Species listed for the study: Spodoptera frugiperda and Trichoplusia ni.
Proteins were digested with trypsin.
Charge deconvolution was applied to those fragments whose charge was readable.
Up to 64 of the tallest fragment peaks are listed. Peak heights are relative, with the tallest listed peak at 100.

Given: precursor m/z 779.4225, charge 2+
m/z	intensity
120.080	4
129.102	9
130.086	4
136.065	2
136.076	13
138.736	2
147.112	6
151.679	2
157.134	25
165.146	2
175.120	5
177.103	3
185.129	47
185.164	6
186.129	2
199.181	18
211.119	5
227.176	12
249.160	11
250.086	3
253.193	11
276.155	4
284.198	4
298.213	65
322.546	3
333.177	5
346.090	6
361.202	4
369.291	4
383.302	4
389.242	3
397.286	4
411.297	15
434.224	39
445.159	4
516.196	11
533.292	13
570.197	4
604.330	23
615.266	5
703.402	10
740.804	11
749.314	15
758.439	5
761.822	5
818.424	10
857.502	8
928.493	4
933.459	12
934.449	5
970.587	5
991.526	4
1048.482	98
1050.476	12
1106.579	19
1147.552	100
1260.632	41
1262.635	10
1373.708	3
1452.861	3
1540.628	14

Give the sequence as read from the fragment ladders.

The neutral mass calculated from the precursor m/z 779.4225 and charge 2+ is 1556.830 Da.

Starting from water plus a proton (19.018), the y series reads from the C-terminus:
y1 147.112: +128.094 = K
y2 276.155: +129.043 = E
y3 333.177: +57.022 = G
y4 434.224: +101.047 = T
y5 533.292: +99.068 = V
y6 604.330: +71.038 = A
y7 703.402: +99.072 = V
y8 818.424: +115.022 = D
y9 933.459: +115.035 = D
y10 1048.482: +115.023 = D
y11 1147.552: +99.070 = V
y12 1260.632: +113.080 = L/I
y13 1373.708: +113.076 = L/I
Mass difference, last y ion to MH+: 184.13 = a gap that could be A + L/I

The b ladder begins at 1.007 (a proton) and is read from the N-terminus:
b2 185.129: +184.122 = a gap that could be A + L/I
b3 298.213: +113.084 = L/I
b4 411.297: +113.084 = L/I

Sequence with mass gaps: {184.122}LLVDDDVAVTGEK. Any L could be I.

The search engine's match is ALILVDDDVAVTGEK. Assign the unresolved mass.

184.122: AL, 184.121 by calculation
Calculated mass 1556.830 Da; observed 1556.830 Da.

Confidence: firm, 99%
Fragment assignments:
y1	147.112
y2	276.155
y3	333.177
y4	434.224
y5	533.292
y6	604.330
y7	703.402
y8	818.424
y9	933.459
y10	1048.482
y11	1147.552
y12	1260.632
y13	1373.708
b2	185.129
b3	298.213
b4	411.297
y1-H2O	129.102
y1-NH3	130.086
a2	157.134
a4	383.302
int(LI-CO)	199.181
int(LI)	227.176
int(DDD)	346.090
int(VDDD)	445.159